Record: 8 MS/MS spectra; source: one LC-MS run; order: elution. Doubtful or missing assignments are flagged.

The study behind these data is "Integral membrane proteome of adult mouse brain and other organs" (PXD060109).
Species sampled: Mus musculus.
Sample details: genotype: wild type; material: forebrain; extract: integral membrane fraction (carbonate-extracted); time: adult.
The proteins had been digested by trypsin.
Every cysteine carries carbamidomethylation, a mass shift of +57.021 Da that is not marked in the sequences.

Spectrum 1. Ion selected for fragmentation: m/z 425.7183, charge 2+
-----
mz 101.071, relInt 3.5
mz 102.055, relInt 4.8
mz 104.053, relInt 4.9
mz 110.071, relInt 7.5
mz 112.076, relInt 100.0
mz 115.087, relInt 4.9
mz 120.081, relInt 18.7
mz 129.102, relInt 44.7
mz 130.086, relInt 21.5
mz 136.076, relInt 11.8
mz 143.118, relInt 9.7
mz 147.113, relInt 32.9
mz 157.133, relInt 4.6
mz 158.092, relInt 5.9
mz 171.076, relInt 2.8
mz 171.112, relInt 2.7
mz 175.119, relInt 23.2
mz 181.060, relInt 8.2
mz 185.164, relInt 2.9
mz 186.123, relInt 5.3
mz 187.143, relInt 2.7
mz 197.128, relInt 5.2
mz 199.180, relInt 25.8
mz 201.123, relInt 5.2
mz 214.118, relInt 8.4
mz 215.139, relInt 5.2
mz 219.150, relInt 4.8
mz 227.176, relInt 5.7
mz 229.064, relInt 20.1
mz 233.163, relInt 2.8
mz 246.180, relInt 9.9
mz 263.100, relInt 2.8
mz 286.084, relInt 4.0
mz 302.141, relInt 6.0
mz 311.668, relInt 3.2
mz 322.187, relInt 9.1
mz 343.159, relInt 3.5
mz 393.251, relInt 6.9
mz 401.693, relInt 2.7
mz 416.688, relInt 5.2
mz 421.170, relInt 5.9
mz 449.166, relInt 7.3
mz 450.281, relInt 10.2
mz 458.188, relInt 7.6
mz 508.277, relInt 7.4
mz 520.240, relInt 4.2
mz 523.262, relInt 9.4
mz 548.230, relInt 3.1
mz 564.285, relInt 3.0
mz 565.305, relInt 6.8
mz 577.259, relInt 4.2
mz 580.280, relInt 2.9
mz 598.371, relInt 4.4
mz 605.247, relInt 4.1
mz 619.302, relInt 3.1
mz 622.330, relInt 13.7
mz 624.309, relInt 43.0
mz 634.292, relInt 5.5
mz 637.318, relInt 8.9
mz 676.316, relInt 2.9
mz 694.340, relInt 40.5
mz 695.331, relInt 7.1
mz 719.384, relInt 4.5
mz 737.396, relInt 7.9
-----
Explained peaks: 147.113 = y1; 246.180 = y2; 393.251 = y3; 508.277 = y4; 637.318 = y5; 694.340 = y6; 214.118 = b2; 343.159 = b3; 458.188 = b4; 130.086 = y1-NH3; 619.302 = y5-H2O; 129.102 = a1; 186.123 = a2; 449.166 = internal GEDF; 102.055 = Imm-E; 120.081 = Imm-F
Match: K(fo)GEDFVK
Match confidence: 0.60
Also possible: (fo)-KGEDFVK, probability 0.30
Too few site-determining ions to place the modification firmly.

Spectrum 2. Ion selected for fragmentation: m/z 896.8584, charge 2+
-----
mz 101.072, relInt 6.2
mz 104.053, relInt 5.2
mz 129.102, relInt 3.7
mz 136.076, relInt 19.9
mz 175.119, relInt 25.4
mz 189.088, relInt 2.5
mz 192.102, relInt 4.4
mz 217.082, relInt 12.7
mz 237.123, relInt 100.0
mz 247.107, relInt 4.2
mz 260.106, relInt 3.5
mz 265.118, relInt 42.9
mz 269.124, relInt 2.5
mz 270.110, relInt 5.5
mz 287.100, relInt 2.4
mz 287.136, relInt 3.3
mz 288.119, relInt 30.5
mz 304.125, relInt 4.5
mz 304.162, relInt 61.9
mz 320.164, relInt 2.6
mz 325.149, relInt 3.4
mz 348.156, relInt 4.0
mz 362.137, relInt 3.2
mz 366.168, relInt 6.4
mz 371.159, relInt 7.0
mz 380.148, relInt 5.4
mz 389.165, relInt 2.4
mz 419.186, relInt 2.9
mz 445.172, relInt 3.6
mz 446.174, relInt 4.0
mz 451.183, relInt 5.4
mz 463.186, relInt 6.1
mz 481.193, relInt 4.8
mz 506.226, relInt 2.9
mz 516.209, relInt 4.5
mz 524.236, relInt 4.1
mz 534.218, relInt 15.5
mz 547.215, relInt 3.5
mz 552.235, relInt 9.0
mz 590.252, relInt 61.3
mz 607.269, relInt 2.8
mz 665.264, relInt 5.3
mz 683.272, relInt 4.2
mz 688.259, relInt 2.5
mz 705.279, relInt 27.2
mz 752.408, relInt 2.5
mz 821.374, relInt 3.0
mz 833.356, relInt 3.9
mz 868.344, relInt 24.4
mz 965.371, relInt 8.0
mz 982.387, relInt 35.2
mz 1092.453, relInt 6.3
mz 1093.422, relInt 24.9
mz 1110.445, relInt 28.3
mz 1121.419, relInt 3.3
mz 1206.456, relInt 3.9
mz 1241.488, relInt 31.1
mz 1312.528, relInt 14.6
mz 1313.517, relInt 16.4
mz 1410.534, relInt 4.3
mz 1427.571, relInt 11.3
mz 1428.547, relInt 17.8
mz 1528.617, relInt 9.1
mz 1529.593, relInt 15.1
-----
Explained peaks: 175.119 = y1; 304.162 = y2; 419.186 = y3; 590.252 = y5; 705.279 = y6; 868.344 = y7; 982.387 = y8; 1110.445 = y9; 1241.488 = y10; 1312.528 = y11; 1427.571 = y12; 1528.617 = y13; 265.118 = b2; 366.168 = b3; 481.193 = b4; 552.235 = b5; 683.272 = b6; 287.136 = y2-NH3; 516.209 = y4-NH3; 688.259 = y6-NH3; 965.371 = y8-NH3; 1092.453 = y9-H2O; 1093.422 = y9-NH3; 547.215 = y9-NH3++; 1410.534 = y12-NH3; 247.107 = b2-H2O; 348.156 = b3-H2O; 463.186 = b4-H2O; 534.218 = b5-H2O; 665.264 = b6-H2O; 237.123 = a2; 524.236 = a5; 189.088 = internal TD-CO; 217.082 = internal TD; 260.106 = internal MQ; 270.110 = internal TDA-H2O; 287.100 = internal N(deam)GN; 288.119 = internal TDA; 362.137 = internal YTD-H2O; 380.148 = internal YTD; 446.174 = internal DAMQ; 451.183 = internal YTDA; 101.072 = Imm-Q; 104.053 = Imm-M; 136.076 = Imm-Y
Match: TYTDAMQNYN(deam)GNDER
Match confidence: 0.99
Also possible: none in contention

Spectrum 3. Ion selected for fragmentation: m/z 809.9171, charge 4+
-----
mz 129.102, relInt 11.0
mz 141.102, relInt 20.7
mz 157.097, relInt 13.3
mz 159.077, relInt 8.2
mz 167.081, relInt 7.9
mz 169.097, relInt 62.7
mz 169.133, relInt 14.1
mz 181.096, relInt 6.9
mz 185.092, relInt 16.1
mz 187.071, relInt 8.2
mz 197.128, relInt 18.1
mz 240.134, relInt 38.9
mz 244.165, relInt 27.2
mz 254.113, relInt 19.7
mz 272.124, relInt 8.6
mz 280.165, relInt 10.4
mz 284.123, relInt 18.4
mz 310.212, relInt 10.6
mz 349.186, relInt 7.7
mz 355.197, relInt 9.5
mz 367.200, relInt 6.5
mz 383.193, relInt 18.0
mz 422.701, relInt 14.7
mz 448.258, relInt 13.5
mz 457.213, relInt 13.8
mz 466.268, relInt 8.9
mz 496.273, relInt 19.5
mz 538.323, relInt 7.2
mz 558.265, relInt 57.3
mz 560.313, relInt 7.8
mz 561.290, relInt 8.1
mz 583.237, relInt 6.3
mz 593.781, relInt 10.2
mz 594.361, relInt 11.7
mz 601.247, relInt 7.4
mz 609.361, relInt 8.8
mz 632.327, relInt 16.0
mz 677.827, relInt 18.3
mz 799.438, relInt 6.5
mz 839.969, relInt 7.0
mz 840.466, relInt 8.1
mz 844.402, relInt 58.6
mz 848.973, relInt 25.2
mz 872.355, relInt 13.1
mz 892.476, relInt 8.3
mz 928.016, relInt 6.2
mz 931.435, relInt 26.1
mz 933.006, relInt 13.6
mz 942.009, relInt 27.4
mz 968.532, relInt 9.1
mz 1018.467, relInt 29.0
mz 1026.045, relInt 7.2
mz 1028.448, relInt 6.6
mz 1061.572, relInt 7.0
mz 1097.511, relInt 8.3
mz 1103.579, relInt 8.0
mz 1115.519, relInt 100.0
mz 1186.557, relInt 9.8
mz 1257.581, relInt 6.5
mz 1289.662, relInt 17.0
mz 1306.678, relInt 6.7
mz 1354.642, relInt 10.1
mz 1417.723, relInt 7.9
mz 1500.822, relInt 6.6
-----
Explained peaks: 244.165 = y2; 561.290 = y5; 632.327 = y6; 844.402 = y8; 422.701 = y8++; 931.435 = y9; 1018.467 = y10; 1115.519 = y11; 558.265 = y11++; 1186.557 = y12; 593.781 = y12++; 1257.581 = y13; 1354.642 = y14; 677.827 = y14++; 187.071 = b2; 284.123 = b3; 383.193 = b4; 496.273 = b5; 609.361 = b6; 1289.662 = b12; 1417.723 = b13; 892.476 = b17++; 942.009 = b18++; 1026.045 = b20++; 1061.572 = b21++; 129.102 = y1-H2O; 355.197 = y3-H2O; 457.213 = y9-H2O++; 1097.511 = y11-H2O; 933.006 = b18-H2O++; 159.077 = a2; 141.102 = internal PA-CO; 157.097 = internal PS-CO; 167.081 = internal PS-H2O; 169.097 = internal PA; 169.133 = internal PV-CO; 185.092 = internal PS; 197.128 = internal PV; 240.134 = internal PAA; 254.113 = internal PSS-H2O; 272.124 = internal PSS; 310.212 = internal PVL; 367.200 = internal PAPT; 466.268 = internal PAPTV; 601.247 = internal PDATSE
Match: ADPVLLNN(deam)HSNLKPAPTVPAAPSSPDATSEPK
Match confidence: 0.35
Also possible: ADPVLLN(deam)NHSNLKPAPTVPAAPSSPDATSEPK, probability 0.30; ADPVLLNNHSN(deam)LKPAPTVPAAPSSPDATSEPK, probability 0.25
Too few site-determining ions to place the modification firmly.

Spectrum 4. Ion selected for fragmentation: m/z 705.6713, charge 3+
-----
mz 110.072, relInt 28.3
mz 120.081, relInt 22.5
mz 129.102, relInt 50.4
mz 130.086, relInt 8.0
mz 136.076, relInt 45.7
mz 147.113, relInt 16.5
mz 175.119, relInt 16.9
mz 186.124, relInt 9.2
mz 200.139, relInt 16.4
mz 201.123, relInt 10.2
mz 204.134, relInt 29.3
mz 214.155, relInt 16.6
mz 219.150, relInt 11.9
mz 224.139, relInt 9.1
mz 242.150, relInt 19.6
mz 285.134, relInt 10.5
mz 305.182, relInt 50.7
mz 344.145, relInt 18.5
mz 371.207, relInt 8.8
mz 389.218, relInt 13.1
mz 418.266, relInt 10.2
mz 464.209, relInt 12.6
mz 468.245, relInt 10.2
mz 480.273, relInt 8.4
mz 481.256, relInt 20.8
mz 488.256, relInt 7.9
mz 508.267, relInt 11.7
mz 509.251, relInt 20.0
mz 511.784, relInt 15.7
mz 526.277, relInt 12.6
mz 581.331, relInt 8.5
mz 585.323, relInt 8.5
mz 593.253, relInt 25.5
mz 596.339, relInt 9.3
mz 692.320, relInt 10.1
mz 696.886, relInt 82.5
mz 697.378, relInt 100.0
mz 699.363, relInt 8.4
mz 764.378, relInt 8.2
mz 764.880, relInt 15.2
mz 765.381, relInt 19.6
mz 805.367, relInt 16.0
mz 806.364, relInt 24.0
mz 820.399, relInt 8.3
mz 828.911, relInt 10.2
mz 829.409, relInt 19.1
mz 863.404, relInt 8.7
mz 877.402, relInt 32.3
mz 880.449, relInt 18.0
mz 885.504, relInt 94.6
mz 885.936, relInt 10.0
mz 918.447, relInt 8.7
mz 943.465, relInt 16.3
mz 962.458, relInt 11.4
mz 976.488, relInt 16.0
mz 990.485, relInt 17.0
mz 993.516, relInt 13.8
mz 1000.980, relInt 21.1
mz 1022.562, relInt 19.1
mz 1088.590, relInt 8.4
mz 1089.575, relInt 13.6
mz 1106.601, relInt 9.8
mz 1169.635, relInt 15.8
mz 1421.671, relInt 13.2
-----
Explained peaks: 175.119 = y1; 464.209 = y4; 593.253 = y5; 692.320 = y6; 806.364 = y7; 877.402 = y8; 990.485 = y9; 962.458 = b9; 219.150 = a2; 120.081 = Imm-F; 136.076 = Imm-Y
Match: FVSQTN(deam)GNLYIANVESSDR
Match confidence: 0.70
Also possible: FVSQTNGN(deam)LYIANVESSDR, probability 0.15; anything else, probability 0.15
Too few site-determining ions to place the modification firmly.

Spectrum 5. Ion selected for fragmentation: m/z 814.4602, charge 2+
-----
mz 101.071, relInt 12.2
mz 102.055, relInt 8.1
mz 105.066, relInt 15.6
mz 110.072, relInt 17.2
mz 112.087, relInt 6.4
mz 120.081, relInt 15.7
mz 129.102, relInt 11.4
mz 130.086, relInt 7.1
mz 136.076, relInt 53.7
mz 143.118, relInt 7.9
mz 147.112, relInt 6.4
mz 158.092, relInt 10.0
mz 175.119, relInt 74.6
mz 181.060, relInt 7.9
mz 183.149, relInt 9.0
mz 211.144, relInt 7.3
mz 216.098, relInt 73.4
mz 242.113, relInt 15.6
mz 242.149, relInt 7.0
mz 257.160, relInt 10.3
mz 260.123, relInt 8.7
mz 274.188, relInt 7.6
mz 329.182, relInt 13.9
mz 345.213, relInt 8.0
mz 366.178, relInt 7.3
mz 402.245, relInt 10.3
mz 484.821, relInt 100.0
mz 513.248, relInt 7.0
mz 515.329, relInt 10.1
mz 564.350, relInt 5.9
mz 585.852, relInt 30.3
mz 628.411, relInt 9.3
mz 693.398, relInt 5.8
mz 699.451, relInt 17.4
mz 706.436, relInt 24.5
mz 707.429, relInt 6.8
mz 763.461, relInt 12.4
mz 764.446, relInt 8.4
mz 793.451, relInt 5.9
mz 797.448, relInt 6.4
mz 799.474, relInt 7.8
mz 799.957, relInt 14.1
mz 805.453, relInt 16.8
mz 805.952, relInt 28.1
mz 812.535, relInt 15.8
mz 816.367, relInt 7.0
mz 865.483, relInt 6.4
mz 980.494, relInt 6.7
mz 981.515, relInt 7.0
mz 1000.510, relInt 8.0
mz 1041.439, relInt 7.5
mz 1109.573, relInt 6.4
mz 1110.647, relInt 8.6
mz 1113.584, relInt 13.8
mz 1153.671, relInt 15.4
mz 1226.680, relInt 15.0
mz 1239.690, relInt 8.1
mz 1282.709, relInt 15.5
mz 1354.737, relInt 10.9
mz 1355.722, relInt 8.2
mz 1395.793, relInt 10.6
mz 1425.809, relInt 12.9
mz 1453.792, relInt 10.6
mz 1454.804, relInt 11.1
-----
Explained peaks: 175.119 = y1; 274.188 = y2; 402.245 = y3; 515.329 = y4; 628.411 = y5; 699.451 = y6; 812.535 = y7; 484.821 = y8++; 585.852 = y10++; 216.098 = b2; 329.182 = b3; 1000.510 = b9; 1113.584 = b10; 1226.680 = b11; 1354.737 = b12; 1453.792 = b13; 158.092 = y1-NH3; 257.160 = y2-NH3; 1153.671 = y10-NH3; 1282.709 = y11-NH3; 1395.793 = y12-NH3; 1425.809 = a13; 805.453 = precursor-H2O++; 805.952 = precursor-NH3++; 242.149 = internal QI; 101.071 = Imm-Q; 102.055 = Imm-E; 112.087 = Imm-R-NH3; 1454.804 = b13 isotope
Match: SQIESDRLALLQVR
Match confidence: 0.99
Also possible: none in contention

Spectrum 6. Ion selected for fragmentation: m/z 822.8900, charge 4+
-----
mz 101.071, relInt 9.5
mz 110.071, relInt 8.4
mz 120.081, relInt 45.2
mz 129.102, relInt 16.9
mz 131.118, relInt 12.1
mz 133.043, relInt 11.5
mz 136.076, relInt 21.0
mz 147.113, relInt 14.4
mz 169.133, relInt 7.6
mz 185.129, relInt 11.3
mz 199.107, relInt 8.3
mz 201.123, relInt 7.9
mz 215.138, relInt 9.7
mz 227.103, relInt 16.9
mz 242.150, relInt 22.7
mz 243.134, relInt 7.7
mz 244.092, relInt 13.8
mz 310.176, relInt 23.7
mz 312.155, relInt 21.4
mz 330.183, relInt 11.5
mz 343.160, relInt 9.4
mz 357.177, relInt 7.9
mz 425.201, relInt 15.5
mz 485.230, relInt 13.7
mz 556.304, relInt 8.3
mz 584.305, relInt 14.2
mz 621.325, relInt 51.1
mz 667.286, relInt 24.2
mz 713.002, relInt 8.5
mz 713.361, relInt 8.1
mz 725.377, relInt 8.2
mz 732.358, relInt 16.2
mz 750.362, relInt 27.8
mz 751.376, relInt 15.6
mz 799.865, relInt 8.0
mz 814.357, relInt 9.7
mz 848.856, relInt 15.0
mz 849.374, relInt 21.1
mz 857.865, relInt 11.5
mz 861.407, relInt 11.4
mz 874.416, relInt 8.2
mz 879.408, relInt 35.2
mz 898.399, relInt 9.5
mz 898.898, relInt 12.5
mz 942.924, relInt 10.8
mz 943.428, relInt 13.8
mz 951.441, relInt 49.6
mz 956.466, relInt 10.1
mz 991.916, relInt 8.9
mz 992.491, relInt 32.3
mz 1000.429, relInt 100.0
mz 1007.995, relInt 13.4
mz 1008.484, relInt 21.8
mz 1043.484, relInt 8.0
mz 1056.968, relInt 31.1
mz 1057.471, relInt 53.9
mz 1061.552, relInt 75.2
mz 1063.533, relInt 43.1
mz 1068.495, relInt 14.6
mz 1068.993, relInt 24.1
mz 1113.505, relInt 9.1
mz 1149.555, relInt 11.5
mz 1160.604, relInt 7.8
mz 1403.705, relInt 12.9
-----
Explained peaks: 147.113 = y1; 310.176 = y2; 425.201 = y3; 621.325 = y5; 750.362 = y6; 879.408 = y7; 992.491 = y8; 1063.533 = y9; 201.123 = b2; 751.376 = b6; 814.357 = b13++; 857.865 = b14++; 942.924 = b16++; 1000.429 = b17++; 667.286 = b17+++; 1056.968 = b18++; 1113.505 = b19++; 129.102 = y1-H2O; 732.358 = y6-H2O; 861.407 = y7-H2O; 312.155 = b3-NH3; 848.856 = b14-H2O++; 898.399 = b15-H2O++; 951.441 = b17-H3PO4++; 991.916 = b17-NH3++; 1007.995 = b18-H3PO4++; 185.129 = internal LA; 199.107 = internal EP-CO; 215.138 = internal LE-CO; 227.103 = internal EP; 243.134 = internal LE; 244.092 = internal NE; 101.071 = Imm-Q; 110.071 = Imm-H; 136.076 = Imm-Y; 898.898 = b15-H2O++ isotope; 943.428 = b16++ isotope; 1057.471 = b18++ isotope
Match: VTQREHS(ph)NEHVTESVADLLALEEPVDYK
Match confidence: 0.55
Also possible: VTQREHSNEHVTES(ph)VADLLALEEPVDYK, probability 0.20; VTQREHSNEHVT(ph)ESVADLLALEEPVDYK, probability 0.15
Too few site-determining ions to place the modification firmly.

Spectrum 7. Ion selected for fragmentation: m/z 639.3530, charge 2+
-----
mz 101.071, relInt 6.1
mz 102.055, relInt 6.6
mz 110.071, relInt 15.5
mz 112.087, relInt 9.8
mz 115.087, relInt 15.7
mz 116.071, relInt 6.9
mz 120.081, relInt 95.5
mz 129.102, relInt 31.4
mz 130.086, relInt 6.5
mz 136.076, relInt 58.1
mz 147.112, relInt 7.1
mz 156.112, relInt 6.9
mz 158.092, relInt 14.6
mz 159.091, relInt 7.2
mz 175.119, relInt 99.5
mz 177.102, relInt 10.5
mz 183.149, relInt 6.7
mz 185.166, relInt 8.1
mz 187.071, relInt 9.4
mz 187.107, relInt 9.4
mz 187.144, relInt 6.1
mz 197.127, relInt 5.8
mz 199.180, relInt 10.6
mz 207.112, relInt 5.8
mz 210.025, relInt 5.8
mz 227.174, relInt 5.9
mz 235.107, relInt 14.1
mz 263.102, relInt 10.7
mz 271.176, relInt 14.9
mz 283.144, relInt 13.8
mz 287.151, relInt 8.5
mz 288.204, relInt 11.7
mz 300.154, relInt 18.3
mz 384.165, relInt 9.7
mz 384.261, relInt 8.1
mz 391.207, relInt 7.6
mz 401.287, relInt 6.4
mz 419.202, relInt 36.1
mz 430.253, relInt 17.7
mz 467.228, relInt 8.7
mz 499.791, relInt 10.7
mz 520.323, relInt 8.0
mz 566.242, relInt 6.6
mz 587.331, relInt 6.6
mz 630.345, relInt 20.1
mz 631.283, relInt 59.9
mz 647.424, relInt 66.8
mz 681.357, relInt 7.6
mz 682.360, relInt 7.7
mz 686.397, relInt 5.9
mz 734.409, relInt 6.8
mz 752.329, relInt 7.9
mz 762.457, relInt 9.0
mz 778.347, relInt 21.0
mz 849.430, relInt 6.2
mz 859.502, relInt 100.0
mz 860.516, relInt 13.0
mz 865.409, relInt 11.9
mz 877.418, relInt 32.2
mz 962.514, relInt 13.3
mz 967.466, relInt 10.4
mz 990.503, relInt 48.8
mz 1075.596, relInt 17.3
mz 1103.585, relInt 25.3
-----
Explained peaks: 175.119 = y1; 288.204 = y2; 401.287 = y3; 647.424 = y5; 762.457 = y6; 859.502 = y7; 430.253 = y7++; 263.102 = b2; 419.202 = b3; 631.283 = b5; 778.347 = b6; 877.418 = b7; 990.503 = b8; 1103.585 = b9; 158.092 = y1-NH3; 271.176 = y2-NH3; 384.261 = y3-NH3; 499.791 = y8-NH3++; 235.107 = a2; 391.207 = a3; 849.430 = a7; 962.514 = a8; 1075.596 = a9; 630.345 = precursor-H2O++; 199.180 = internal LI-CO; 227.174 = internal LI; 112.087 = Imm-R-NH3; 120.081 = Imm-F
Match: (fo)-SFRPDFVLIR
Match confidence: 0.70
Also possible: S(fo)FRPDFVLIR, probability 0.15; anything else, probability 0.15
Too few site-determining ions to place the modification firmly.

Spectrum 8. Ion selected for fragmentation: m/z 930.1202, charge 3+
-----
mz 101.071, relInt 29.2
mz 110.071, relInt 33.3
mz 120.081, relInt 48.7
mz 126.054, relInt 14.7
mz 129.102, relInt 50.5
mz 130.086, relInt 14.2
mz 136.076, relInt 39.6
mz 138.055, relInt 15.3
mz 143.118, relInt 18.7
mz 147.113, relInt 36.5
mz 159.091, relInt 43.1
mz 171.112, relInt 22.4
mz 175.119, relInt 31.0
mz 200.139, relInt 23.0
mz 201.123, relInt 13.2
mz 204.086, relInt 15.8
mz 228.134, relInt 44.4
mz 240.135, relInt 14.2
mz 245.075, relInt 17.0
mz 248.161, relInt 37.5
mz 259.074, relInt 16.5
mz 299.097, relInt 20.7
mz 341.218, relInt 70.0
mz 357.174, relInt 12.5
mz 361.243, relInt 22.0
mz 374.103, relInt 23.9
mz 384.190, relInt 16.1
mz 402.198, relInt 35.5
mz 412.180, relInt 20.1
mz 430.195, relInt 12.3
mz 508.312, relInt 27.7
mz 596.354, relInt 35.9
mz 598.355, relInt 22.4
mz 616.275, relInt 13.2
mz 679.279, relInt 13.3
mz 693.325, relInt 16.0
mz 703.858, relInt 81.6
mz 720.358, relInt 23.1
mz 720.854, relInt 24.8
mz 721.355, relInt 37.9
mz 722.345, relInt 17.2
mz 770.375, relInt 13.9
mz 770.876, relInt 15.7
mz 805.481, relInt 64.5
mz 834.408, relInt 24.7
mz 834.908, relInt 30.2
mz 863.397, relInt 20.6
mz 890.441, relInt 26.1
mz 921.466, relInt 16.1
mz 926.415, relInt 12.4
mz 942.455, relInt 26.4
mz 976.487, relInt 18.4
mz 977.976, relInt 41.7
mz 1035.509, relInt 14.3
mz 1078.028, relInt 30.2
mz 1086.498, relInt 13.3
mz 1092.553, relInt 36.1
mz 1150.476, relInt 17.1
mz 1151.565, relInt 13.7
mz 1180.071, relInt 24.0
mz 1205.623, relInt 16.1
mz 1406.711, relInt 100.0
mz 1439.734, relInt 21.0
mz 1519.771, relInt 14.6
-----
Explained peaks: 147.113 = y1; 248.161 = y2; 361.243 = y3; 508.312 = y4; 805.481 = y7; 1092.553 = y10; 1205.623 = y11; 1439.734 = y13; 834.908 = y15++; 942.455 = y18++; 977.976 = y19++; 1078.028 = y21++; 1151.565 = y22++; 1180.071 = y23++; 430.195 = b5; 834.408 = b9; 129.102 = y1-H2O; 130.086 = y1-NH3; 299.097 = b4-H2O; 412.180 = b5-H2O; 616.275 = b7-H2O; 926.415 = b20-NH3++; 402.198 = a5; 228.134 = internal GLG; 110.071 = Imm-H; 120.081 = Imm-F
Match: GN(deam)SGLGFSIAGGTDNPHIGDDPSIFITK
Match confidence: 0.95
Also possible: none in contention